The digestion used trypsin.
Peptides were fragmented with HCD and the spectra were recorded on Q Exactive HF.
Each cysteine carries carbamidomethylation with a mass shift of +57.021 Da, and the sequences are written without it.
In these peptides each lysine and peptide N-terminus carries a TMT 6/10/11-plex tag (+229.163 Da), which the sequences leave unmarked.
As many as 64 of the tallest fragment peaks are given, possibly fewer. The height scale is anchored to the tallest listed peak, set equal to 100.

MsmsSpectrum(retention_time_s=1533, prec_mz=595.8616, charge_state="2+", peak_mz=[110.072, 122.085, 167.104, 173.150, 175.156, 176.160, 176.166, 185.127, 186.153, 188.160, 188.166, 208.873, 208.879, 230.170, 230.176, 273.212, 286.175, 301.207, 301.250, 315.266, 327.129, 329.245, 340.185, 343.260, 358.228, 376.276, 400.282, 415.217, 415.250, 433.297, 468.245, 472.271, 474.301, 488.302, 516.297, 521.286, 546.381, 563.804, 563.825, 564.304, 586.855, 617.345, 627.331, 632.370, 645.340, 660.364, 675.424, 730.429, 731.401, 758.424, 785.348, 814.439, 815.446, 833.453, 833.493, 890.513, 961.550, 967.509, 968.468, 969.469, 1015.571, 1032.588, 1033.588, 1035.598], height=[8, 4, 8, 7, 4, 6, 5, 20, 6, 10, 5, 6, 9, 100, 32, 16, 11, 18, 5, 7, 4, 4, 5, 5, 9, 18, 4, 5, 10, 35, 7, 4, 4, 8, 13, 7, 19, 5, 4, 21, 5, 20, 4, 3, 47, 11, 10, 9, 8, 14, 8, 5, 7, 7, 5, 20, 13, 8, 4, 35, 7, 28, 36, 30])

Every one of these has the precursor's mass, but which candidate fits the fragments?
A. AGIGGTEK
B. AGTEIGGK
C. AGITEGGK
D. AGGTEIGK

Candidate D. b and y ion matches: 6 for A, 8 for B, 8 for C and 13 for D.

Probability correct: 0.99
Ions assigned: 230.17 -> cleaved tag; 273.21 -> a1; 301.21 -> b1; 358.23 -> b2; 376.28 -> y1; 415.25 -> b3; 433.30 -> y2; 488.30 -> a4; 516.30 -> b4; 546.38 -> y3; 586.86 -> precursor-H2O(2+); 617.35 -> a5; 627.33 -> b5-H2O; 645.34 -> b5; 675.42 -> y4; 730.43 -> a6; 758.42 -> b6; 815.45 -> b7; 833.49 -> y6; 890.51 -> y7